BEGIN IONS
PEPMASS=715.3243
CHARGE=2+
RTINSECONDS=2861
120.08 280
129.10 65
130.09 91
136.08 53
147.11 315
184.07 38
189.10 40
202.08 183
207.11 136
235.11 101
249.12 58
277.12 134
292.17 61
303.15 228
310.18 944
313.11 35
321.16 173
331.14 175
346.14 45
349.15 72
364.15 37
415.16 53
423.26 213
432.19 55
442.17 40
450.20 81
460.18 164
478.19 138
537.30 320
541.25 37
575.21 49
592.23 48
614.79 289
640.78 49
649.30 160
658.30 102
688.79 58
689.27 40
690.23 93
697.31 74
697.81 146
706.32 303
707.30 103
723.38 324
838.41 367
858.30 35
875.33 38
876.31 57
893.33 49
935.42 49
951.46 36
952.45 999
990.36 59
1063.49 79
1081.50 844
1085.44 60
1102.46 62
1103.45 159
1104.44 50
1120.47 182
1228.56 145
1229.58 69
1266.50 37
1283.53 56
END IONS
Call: GGSFENN(+0.98)WNIYK (fairly high, 95%)
Modifications: deamidation on N7 | Elemental formula: C65H88N16O21 | Theoretical neutral mass: 1428.6310 Da | Mass error: +2.1 ppm | Intensity explained: 87% | Protein's organism: Homo sapiens | Observed mass: 1428.634 Da
Annotated peaks:
y7 952.45
y2 310.18
y8 1081.50
y6 838.41
y5 723.38
y4 537.30
y1 147.11
prec-H2O++ 706.32
y9++ 614.79
imm(F) 120.08
y3 423.26
b3 202.08
b10 1120.47
b4-H2O 331.14
a4 321.16
b5-H2O 460.18
y10-H2O++ 649.30
b10-NH3 1103.45
y9 1228.56
b5 478.19
int. SF-CO 207.11
int. FE 277.12
y10++ 658.30
int. SF 235.11
b7-NH3 690.23
y1-NH3 130.09
a5 450.20
y8-H2O 1063.49
b4 349.15
y1-H2O 129.10
b10-H2O 1102.46
y2-H2O 292.17
b9-NH3 990.36
int. FE-CO 249.12
b8-NH3 876.31
b11 1283.53
imm(Y) 136.08
y7-NH3 935.42
b6-NH3 575.21
b6 592.23
int. SFE-H2O 346.14
b3-H2O 184.07
b8-H2O 875.33
b11-NH3 1266.50
y8++ 541.25
int. SFE 364.15

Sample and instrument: Species: Homo sapiens. Digestion was done with trypsin. Fragmentation by HCD.